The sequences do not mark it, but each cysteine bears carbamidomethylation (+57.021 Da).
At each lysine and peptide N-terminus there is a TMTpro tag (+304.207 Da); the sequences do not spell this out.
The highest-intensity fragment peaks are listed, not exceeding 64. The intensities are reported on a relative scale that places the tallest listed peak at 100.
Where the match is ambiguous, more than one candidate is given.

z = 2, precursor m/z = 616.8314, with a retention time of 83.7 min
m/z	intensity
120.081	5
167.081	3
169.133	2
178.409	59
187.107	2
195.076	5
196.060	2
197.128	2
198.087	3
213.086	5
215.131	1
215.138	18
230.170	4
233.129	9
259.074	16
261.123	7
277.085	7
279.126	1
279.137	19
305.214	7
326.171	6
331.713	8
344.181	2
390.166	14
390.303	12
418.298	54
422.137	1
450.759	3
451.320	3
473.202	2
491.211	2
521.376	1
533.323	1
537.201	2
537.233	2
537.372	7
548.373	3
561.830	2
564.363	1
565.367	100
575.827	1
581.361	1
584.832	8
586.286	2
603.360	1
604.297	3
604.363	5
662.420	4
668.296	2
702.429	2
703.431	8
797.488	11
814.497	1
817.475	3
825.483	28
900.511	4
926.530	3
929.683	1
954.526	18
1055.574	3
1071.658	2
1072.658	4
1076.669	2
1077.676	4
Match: IFPYEM[Oxidation]L 95%
Modifications: oxidation on M6
Theoretical neutral mass: 1231.6483 Da
Precursor error: -0.1 ppm
Share of listed intensity explained: 68%
Bond coverage: 5 of 6
Protein: Actin-binding LIM protein 1 (ABLIM1, O14639)
Precursor neutral mass: 1231.648 Da
Interpreted peaks: 120.081 imm(F) | 215.138 y2-CH4SO | 233.129 internal PY-CO | 259.074 internal EM[Oxidation]-H2O | 261.123 internal PY | 277.085 internal EM[Oxidation] | 279.137 y2 | 305.214 tag ion | 344.181 y3-CH4SO | 390.166 y3-H2O | 390.303 a1 | 418.298 b1 | 537.201 internal PYEM[Oxidation] | 537.233 internal FPYE | 537.372 a2 | 565.367 b2 | 584.832 parent-CH4SO²⁺ | 604.297 y5-CH4SO | 662.420 b3 | 668.296 y5 | 797.488 a4 | 825.483 b4 | 926.530 a5 | 954.526 b5

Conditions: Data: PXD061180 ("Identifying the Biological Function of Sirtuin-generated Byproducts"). The sample was sourced from Homo sapiens. Sample details: strain: HCT116; material: cell lysate; extract: soluble fraction after 48-58 °C heat gradient; multiplexed treatments: water control, O-acetyl-ADP-ribose, ADP-ribose, nicotinamide, NAD, AMP (1 mM each). Enzyme: trypsin. Setup: Orbitrap Fusion Lumos, HCD.